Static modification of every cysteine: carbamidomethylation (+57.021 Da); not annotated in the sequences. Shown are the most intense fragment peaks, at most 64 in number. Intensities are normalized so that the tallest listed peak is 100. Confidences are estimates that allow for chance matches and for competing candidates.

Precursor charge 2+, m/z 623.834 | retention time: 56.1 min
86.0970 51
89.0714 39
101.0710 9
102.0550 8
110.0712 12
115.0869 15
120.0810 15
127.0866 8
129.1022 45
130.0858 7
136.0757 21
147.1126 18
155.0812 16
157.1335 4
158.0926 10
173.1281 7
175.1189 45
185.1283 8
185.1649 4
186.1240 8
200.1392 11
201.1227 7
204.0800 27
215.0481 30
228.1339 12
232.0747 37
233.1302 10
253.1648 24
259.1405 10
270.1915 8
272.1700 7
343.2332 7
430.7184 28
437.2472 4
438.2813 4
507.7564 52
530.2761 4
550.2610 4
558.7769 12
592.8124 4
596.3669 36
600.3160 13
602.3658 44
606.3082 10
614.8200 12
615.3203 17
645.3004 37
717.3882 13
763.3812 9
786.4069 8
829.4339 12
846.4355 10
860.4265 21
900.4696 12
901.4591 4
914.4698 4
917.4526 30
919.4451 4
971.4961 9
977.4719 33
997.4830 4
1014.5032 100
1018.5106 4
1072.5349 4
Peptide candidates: {"LRMEDALAATR": "confident, 99%"}
PTMs: none; Formula: C51H91N17O17S; Monoisotopic mass: 1245.6500 Da; Matched intensity: 34%; Cleavages seen: 8 of 10; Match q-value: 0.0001; Measured neutral mass: 1245.653 Da; Residues whose order the peaks leave open: L1-R2, A6-L7
Marked peaks:
imm. L/I	86.0970
imm. E	102.0550
y1-NH3	158.0926
y1	175.1189
b2-NH3	253.1648
y2-NH3	259.1405
b2	270.1915
b4	530.2761
y10-NH3++	558.7769
y6	602.3658
precursor-H2O++	614.8200
precursor-NH3++	615.3203
b5	645.3004
y7	717.3882
b7	829.4339
y8	846.4355
b8	900.4696
b9	971.4961
y9	977.4719
b10	1072.5349

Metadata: The sample was digested using trypsin.